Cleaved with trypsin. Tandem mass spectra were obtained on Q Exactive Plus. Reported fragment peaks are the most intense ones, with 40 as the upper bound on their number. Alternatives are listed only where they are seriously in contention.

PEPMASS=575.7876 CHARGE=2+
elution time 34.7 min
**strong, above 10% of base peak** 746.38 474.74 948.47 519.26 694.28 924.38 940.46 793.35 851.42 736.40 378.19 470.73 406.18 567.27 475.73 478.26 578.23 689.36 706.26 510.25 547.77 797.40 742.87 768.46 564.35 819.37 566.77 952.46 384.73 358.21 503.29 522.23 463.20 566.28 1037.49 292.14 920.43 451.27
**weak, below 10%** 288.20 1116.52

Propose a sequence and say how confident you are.
1) LLMVGDSAC[+57.0215]GK 0.90

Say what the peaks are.
358.21 b3, 522.23 y5, 566.77 precursor-H2O 2+, 567.27 precursor-NH3 2+, 694.28 y7, 793.35 y8, 924.38 y9

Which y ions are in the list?
y5, y7, y8 and y9.

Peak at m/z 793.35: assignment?
The ion at m/z 793.35 is y8, corresponding to the last 8 residues (VGDSACGK), charge 1+.

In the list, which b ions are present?
b3.

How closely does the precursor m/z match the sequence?
+7.3 ppm, based on a calculated m/z of 575.7834.